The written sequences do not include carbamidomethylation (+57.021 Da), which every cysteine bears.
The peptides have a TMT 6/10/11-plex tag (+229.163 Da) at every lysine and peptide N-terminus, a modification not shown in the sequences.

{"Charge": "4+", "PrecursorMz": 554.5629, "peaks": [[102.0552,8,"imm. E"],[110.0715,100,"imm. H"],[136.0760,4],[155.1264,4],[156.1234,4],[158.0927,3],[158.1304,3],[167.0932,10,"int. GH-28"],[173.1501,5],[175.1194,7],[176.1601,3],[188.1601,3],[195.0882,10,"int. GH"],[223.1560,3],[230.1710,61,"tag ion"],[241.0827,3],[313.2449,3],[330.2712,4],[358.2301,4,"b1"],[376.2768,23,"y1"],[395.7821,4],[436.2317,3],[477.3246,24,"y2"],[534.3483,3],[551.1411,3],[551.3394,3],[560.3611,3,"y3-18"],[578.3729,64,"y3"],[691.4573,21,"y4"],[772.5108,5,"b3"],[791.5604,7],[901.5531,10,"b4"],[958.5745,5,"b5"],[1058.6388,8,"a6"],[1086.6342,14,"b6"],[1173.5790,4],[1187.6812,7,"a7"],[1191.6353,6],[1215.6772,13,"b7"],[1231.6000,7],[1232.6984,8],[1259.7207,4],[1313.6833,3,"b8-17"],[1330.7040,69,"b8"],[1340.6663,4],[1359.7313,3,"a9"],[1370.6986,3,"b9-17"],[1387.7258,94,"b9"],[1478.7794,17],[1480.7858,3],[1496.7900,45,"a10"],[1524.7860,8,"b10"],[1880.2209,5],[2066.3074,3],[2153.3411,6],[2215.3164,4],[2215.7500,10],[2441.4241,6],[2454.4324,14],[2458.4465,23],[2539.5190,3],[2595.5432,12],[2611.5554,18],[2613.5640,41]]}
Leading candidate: QGKEGQEN[Deamidated]GHITTK
Confidence: 98%
Modified residues: deamidation on N8; Calculated mass: 2214.2213 Da; Share of listed intensity explained: 70%; Species: Homo sapiens

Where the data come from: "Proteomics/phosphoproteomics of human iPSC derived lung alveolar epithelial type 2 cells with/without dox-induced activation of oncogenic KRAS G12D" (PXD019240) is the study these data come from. Sample origin: Homo sapiens. The sample: strain: iPSC line with NKX2-1 GFP and SFTPC tdTomato reporters; material: iPSC-derived alveolar epithelial type 2 cells; genotype: doxycycline-inducible KRAS G12D in AAVS1; extract: whole proteome; tmt mix: doxycycline vs vehicle. Proteins were cut into peptides with trypsin. Instrument used: Q Exactive HF-X. These are deconvoluted peaks, so an ion of higher charge, the precursor included, can appear at its 1+ m/z.